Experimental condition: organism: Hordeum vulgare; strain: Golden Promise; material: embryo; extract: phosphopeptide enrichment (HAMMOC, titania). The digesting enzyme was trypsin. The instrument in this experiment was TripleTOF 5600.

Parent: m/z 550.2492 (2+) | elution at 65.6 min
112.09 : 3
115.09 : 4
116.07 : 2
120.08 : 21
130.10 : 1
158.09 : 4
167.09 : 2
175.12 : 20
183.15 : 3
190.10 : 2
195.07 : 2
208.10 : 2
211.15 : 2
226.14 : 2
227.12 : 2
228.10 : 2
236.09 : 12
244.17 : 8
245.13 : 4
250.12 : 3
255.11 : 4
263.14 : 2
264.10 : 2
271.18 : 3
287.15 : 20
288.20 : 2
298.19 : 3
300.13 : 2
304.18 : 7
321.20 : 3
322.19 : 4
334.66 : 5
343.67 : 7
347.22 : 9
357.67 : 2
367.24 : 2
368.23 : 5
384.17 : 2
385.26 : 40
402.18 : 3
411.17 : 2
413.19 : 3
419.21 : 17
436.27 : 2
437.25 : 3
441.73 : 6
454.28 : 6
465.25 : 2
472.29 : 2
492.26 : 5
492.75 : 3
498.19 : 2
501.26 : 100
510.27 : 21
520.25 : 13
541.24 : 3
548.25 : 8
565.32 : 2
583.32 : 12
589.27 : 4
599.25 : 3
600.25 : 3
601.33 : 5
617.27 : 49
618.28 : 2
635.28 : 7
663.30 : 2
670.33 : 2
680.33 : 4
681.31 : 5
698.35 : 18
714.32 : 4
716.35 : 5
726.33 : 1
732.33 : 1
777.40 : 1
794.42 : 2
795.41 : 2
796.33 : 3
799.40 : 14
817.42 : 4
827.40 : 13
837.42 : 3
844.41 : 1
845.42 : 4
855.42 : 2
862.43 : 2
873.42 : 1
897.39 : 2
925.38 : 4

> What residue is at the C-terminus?
Arginine (R).

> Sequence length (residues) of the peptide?
8 residues long.

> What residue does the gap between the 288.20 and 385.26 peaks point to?
The peaks are 97.06 apart, matching proline (P) with residue mass 97.05.

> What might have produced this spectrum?
FRDES[+79.9663]PLR
Assignment confidence: 0.99
Alternatives: nothing close

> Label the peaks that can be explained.
y(1) = 175.12, y(2) = 288.20, y(3) = 385.26, y(5) = 681.31, y(6) = 796.33, b(2) = 304.18, b(3) = 419.21, b(4) = 548.25, b(7) = 925.38, y(1)-NH3 = 158.09, y(2)-NH3 = 271.18, y(3)-H2O = 367.24, y(3)-NH3 = 368.23, y(4)-H3PO4 = 454.28, y(5)-H3PO4 = 583.32, y(6)-H3PO4 = 698.35, b(2)-NH3 = 287.15, b(3)-NH3 = 402.18, b(5)-H3PO4 = 617.27, b(6)-H3PO4 = 714.32, b(7)-H3PO4 = 827.40, a(4) = 520.25, a(7) = 897.39, parent-H3PO4++ = 501.26, parent-H2O++ = 541.24, internal PL = 211.15, Imm-R-NH3 = 112.09, Imm-F = 120.08

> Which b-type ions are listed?
b2, b3, b4 and b7.

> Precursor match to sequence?
The calculated m/z equals 550.2502; accordingly, the error equals -1.9 ppm.